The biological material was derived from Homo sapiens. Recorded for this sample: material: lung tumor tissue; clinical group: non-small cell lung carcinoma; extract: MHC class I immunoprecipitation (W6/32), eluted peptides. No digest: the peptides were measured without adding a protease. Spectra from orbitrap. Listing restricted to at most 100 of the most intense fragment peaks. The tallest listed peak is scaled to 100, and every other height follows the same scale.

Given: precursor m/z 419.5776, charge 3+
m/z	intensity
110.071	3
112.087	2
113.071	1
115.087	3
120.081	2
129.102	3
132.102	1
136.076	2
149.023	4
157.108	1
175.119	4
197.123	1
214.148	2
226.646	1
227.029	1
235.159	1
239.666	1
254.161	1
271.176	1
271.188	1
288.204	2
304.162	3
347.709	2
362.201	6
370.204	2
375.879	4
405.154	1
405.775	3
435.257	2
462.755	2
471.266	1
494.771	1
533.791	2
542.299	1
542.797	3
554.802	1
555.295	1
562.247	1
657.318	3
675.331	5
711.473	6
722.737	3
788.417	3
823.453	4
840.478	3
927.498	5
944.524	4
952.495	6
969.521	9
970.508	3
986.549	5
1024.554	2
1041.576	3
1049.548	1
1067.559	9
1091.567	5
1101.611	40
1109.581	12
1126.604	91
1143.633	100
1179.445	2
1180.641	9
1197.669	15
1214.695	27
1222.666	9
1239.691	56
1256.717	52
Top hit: RRRIEEERL (confidence 90%)
Modified residues: none
Elemental formula: C51H93N21O16
Calculated mass: 1255.7109 Da
Matched intensity: 19%
Bonds covered: 6 of 8
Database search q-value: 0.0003
Protein: Golgi resident protein GCP60 (ACBD3, Q9H3P7)
Position in protein: 229-237
Residues the ladder does not order: none
Peak labels:
112.087 immonium R-NH3
132.102 y1
157.108 b2++
226.646 b3-NH3++
235.159 b3++
271.176 y2-NH3
288.204 y2
347.709 b5-NH3++
542.299 y8-NH3++
554.802 b8-NH3++
657.318 y5-H2O
675.331 y5
788.417 y6
823.453 b6-NH3
840.478 b6
927.498 y7-NH3
944.524 y7
952.495 b7-NH3
969.521 b7
1256.717 prec